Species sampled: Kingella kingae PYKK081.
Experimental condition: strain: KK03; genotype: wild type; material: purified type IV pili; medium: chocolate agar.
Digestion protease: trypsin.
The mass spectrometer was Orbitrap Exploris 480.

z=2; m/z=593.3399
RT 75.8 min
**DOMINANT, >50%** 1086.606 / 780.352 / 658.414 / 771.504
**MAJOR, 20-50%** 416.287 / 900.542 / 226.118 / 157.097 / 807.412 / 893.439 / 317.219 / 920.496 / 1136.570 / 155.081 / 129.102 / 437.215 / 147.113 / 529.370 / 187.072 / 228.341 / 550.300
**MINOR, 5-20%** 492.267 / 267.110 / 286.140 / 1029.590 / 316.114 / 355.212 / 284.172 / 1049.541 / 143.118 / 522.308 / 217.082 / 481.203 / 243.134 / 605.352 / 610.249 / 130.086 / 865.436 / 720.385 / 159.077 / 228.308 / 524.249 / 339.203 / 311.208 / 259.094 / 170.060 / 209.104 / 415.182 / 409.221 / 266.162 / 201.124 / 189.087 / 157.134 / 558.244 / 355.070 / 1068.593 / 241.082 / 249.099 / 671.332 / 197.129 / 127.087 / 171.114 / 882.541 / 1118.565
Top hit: VGEEIEIVGLK, probability 0.99
Modifications: none | Elemental formula: C53H92N12O18 | Calculated monoisotopic mass: 1184.6653 Da | Error: -0.0 ppm | Explained intensity: 41% | Bonds covered: 9 of 10 | From protein: Elongation factor Tu (tufA_1, A0AAX2J199) | Species: Kingella kingae | Observed mass: 1184.665 Da | Order not fixed by the main ion series: G9-L10
Matched peaks:
m/z 1086.606: y10
m/z 658.414: y6
m/z 771.504: y7
m/z 416.287: y4
m/z 900.542: y8
m/z 157.097: b2
m/z 317.219: y3
m/z 129.102: a2
m/z 147.113: y1
m/z 529.370: y5
m/z 286.140: b3
m/z 1029.590: y9
m/z 316.114: internal-GEE
m/z 130.086: y1-NH3
m/z 415.182: b4
m/z 1068.593: y10-H2O
Another precursor seems to contribute: AVEHLDDLPGALSELSDLHAHK, 4+, precursor 592.55. Ions: b2 171.114, y2 284.172, y3 355.212, b4 437.215, y4 492.267, b5 550.300, y5 605.352, y6 720.385, b7 780.352, y7 807.412, b8 893.439, y8 920.496, y9 1049.541, y10 1136.570